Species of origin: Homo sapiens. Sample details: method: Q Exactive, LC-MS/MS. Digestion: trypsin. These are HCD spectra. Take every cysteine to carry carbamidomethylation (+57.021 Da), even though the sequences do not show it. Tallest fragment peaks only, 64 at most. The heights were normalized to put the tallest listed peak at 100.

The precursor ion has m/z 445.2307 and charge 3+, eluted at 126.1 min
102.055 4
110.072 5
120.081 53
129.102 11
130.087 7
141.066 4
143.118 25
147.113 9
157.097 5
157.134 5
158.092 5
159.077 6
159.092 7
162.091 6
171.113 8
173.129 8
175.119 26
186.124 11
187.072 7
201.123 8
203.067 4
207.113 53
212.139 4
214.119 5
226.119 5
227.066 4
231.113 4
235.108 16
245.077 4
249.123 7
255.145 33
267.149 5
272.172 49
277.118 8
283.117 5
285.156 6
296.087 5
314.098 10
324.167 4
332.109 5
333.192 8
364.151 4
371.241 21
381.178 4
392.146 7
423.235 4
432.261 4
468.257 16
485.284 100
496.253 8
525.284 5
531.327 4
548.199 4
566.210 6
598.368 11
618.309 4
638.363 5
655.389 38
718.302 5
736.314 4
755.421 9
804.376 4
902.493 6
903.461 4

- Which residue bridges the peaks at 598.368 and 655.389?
  The two peaks differ by 57.021; this matches glycine (G), residue mass 57.021.

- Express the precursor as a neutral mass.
  Multiplying (m/z − 1.00728) by 3 gives a neutral mass of 1332.670 Da.

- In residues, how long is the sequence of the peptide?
  12 residues.

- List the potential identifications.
  SFEN(+0.98)SLGINVPR 99%

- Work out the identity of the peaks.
    102.055 imm. E
  120.081 imm. F
  143.118 int. LG-CO
  158.092 y1-NH3+
  171.113 int. LG
  173.129 int. SL-CO
  175.119 y1+
  186.124 y3++
  201.123 int. SL
  203.067 int. N(+0.98)S
  207.113 a2+
  214.119 int. NV
  227.066 int. EN(+0.98)-H2O
  235.108 b2+
  245.077 int. EN(+0.98)
  249.123 int. FE-CO
  255.145 y2-NH3+
  272.172 y2+
  277.118 int. FE
  285.156 int. GIN
  314.098 int. EN(+0.98)S-H2O
  332.109 int. EN(+0.98)S
  364.151 b3+
  371.241 y3+
  392.146 int. FEN(+0.98)
  468.257 y4-NH3+
  485.284 y4+
  548.199 b5-H2O+
  566.210 b5+
  598.368 y5+
  638.363 y6-NH3+
  655.389 y6+
  718.302 b7-H2O+
  736.314 b7+